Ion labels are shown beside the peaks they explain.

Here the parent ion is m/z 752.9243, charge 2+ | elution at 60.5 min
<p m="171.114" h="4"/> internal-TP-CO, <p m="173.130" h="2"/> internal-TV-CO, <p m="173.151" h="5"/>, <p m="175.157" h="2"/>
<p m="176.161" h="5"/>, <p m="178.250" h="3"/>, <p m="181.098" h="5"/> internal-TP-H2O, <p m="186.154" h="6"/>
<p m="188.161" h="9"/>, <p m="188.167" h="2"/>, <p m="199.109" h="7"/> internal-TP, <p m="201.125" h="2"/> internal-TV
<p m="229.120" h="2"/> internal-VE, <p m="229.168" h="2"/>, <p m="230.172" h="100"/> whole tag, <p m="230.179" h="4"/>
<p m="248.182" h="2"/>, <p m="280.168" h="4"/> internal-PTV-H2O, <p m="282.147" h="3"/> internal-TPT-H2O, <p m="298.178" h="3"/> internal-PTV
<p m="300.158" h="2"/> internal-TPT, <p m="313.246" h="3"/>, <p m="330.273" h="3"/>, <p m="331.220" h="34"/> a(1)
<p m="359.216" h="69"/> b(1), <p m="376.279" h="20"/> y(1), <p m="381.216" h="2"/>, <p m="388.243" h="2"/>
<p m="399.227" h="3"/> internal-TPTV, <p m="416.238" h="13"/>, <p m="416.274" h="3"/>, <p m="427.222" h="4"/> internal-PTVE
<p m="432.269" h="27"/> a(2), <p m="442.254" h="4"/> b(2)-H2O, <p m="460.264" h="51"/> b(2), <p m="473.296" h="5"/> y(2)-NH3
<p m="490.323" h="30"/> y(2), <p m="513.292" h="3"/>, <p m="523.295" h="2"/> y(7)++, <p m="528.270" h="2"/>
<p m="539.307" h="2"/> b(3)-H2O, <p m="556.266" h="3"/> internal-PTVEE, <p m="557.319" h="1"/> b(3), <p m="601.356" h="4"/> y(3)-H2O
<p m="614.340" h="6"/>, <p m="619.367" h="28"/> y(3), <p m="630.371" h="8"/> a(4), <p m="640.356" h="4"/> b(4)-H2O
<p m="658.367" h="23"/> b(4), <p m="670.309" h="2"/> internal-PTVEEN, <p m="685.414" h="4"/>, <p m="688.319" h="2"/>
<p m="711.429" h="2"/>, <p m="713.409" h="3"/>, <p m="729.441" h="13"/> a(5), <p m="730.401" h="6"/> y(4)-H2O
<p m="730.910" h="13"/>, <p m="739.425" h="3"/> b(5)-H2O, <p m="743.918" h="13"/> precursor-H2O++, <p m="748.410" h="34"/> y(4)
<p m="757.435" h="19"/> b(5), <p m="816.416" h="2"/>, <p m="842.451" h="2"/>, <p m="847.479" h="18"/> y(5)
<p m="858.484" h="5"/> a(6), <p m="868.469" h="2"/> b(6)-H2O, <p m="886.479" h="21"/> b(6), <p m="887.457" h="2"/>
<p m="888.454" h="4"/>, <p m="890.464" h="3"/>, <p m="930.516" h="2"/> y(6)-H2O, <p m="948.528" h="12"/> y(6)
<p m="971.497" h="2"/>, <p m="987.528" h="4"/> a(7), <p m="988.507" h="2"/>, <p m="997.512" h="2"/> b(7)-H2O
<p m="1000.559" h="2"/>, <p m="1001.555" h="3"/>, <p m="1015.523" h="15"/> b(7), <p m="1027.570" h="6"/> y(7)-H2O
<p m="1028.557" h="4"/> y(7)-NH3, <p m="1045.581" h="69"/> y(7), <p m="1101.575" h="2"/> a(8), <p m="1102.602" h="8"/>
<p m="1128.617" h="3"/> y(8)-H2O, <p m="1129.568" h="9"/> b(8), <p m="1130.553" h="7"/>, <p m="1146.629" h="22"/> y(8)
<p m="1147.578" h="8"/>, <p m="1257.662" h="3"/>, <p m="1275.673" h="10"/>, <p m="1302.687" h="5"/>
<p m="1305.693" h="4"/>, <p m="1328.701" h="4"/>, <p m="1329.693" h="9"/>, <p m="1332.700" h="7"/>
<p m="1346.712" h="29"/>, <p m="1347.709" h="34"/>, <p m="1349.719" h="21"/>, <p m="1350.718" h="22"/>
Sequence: (+229.16)-ETPTVEENK(+229.16) (prob. 0.99)
PTMs: a TMT 6/10/11-plex tag on the N-terminus and a TMT 6/10/11-plex tag on K9 | Formula: C59[13C]8H111N13[15N]2O23 | Theoretical neutral mass: 1503.8186 Da | Error: +10.2 ppm | Cleavages seen: 8 of 8 | Source protein: Methionine--tRNA ligase (metG, B8FY31) | Location: 525-533 | Organism: Desulfitobacterium hafniense

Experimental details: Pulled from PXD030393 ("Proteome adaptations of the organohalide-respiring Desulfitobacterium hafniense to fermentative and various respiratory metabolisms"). The sample is from Desulfitobacterium hafniense DCB-2. The proteins underwent trypsin digestion. Spectra were recorded on Orbitrap Fusion Lumos using HCD fragmentation.